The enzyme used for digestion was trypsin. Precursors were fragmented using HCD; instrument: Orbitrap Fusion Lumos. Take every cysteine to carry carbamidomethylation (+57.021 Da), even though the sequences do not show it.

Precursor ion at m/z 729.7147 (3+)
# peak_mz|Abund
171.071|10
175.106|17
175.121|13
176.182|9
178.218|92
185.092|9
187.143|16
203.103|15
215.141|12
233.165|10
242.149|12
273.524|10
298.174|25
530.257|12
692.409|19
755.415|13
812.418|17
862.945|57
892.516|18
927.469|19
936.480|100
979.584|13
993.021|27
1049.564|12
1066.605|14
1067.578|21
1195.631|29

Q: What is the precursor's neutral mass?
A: 2186.122 Da [(m/z − 1.00728) × 3].

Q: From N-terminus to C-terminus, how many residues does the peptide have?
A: Residue count: 18.

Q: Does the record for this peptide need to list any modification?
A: Yes. Present: a diglycine remnant of ubiquitin on K8.

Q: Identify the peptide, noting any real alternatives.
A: {"TTIFTDAK(+114.04)ESSTVFELKR": "firm, 99%"}

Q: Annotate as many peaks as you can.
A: 175.106 a2; 175.121 y1; 185.092 b2-H2O; 187.143 int. TI-CO; 203.103 b2; 215.141 int. TI; 298.174 b3-H2O; 530.257 int. TDAK(+114.04); 692.409 y5; 812.418 y13^2; 862.945 y14^2; 927.469 y15-H2O^2; 936.480 y15^2; 993.021 y16^2; 1049.564 y9-NH3; 1195.631 y10

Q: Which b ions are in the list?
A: b2.

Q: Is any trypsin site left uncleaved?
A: 1, namely after K17.

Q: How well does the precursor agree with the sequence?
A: Taking 729.7146 as the calculated m/z, the error equals +0.2 ppm.